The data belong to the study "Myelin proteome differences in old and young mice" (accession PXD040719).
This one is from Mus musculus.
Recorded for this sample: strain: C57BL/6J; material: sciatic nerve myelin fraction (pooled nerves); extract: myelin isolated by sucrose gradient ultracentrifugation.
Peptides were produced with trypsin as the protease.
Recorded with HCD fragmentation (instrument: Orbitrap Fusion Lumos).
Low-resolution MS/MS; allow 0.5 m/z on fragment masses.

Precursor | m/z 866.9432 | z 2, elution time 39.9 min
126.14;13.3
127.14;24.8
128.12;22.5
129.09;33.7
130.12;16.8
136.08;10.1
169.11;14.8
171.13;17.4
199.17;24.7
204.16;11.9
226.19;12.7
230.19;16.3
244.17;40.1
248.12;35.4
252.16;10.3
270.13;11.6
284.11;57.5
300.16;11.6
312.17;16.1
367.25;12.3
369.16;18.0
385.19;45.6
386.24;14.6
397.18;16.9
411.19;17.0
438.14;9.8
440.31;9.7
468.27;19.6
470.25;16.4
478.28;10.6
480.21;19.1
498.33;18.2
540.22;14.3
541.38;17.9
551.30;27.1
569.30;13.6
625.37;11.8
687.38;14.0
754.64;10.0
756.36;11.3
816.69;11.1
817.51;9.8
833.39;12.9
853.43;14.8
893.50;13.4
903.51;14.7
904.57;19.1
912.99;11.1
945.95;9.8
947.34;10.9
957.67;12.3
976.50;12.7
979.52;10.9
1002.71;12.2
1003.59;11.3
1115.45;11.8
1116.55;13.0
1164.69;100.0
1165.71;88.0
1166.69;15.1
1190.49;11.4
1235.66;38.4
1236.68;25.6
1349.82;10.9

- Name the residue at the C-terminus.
  The residue is lysine (K).

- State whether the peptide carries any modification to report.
  No, there is none to report.

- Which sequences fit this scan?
  TPADLAPVDVEFSFPK
Match probability: 99%

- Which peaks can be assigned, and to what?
  244.17 = y_2, 478.28 = y_4, 625.37 = y_5, 853.43 = y_7, 1164.69 = y_10, 1235.66 = y_11, 816.69 = y_15²⁺, 199.17 = b_2, 270.13 = b_3, 385.19 = b_4, 498.33 = b_5, 569.30 = b_6, 979.52 = b_10, 129.09 = y_1-H2O, 226.19 = y_2-H2O, 252.16 = b_3-H2O, 367.25 = b_4-H2O, 480.21 = b_5-H2O, 551.30 = b_6-H2O, 171.13 = a_2, 470.25 = a_5, 541.38 = a_6, 386.24 = b_4 iso1, 1165.71 = y_10 iso1, 1236.68 = y_11 iso1